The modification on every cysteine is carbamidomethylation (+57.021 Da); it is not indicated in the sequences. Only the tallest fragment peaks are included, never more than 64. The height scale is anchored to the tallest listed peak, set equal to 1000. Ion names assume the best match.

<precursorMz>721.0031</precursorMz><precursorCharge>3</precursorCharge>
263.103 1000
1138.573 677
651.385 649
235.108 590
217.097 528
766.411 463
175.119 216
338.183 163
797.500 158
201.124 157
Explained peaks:
y1: 175.12
y2: 338.18
y5: 651.39
y6: 766.41
y10: 1138.57
b2: 263.10
a2: 235.11
TV internal: 201.12
Leading candidate: FDLDSSDDKGSDLDLTVYR
Probability: 90%
Chemical formula: C92H141N23O37
Precursor mass error: +0.7 ppm
Share of listed intensity explained: 85%
Bond coverage: 6 of 18
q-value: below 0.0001
Residues whose order the peaks leave open: F1-D2, L3-K9, G10-L13, L15-V17

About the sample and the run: The sample was obtained from Microbacterium sp. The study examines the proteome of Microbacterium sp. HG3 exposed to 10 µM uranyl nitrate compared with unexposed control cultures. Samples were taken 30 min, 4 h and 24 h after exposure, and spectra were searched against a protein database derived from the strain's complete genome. Conditions of this sample: strain: HG3. The protein sample was treated with trypsin for digestion. Acquired on Q Exactive HF.